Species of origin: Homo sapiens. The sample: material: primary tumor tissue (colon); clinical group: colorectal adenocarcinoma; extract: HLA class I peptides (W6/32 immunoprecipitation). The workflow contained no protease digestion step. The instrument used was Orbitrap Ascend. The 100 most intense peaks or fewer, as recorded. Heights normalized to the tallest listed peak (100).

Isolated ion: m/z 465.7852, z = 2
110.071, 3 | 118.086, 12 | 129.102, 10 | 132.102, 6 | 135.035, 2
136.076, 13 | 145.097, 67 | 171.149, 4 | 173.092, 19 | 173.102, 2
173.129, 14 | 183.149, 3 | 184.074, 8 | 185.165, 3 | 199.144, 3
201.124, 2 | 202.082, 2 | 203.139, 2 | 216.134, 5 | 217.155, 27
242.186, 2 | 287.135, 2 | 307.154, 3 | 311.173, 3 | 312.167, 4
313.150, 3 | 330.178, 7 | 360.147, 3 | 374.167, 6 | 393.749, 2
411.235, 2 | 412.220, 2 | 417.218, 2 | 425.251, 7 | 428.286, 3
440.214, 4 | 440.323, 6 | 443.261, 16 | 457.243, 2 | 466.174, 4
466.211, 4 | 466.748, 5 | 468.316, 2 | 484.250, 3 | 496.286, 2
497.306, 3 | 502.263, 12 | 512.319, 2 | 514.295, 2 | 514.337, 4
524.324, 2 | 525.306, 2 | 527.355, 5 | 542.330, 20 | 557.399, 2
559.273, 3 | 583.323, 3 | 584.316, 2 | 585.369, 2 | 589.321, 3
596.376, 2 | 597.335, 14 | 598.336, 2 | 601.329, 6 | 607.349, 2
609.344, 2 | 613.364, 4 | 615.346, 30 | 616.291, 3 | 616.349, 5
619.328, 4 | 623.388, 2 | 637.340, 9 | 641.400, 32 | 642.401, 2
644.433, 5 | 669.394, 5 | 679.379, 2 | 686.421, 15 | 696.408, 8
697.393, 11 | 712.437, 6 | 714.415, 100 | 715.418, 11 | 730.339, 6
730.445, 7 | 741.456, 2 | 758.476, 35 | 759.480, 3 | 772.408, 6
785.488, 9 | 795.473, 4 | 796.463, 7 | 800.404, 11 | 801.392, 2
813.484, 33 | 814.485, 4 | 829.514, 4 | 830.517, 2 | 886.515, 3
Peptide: TANSKIVVV - 99%
PTMs: none | Elemental formula: C41H75N11O13 | Calculated monoisotopic mass: 929.5546 Da | Error: +1.4 ppm | Bond coverage: 8 of 8 | Protein: L-lactate dehydrogenase B chain (LDHB, P07195) | Position in protein: 87-95 | Organism: Homo sapiens | Neutral mass: 929.556 Da | Stretches of unproven order: none
Assignments: 118.086 is y1 | 145.097 is a2 | 173.092 is b2 | 184.074 is int. NS-H2O | 199.144 is y2-H2O | 202.082 is int. NS | 216.134 is int. SK | 217.155 is y2 | 242.186 is int. KI | 287.135 is b3 | 312.167 is int. NSK-H2O | 330.178 is int. NSK | 374.167 is b4 | 428.286 is int. SKIV | 440.323 is int. KIVV | 443.261 is int. NSKI | 484.250 is b5-H2O | 502.263 is b5 | 557.399 is y5 | 597.335 is b6-H2O | 598.336 is b6-H2O isotope | 615.346 is b6 | 616.349 is b6 isotope | 644.433 is y6 | 686.421 is a7 | 696.408 is b7-H2O | 697.393 is b7-NH3 | 714.415 is b7 | 715.418 is b7 isotope | 741.456 is y7-NH3 | 758.476 is y7 | 759.480 is y7 isotope | 785.488 is a8 | 795.473 is b8-H2O | 796.463 is b8-NH3 | 813.484 is b8 | 814.485 is b8 isotope | 829.514 is y8 | 830.517 is y8 isotope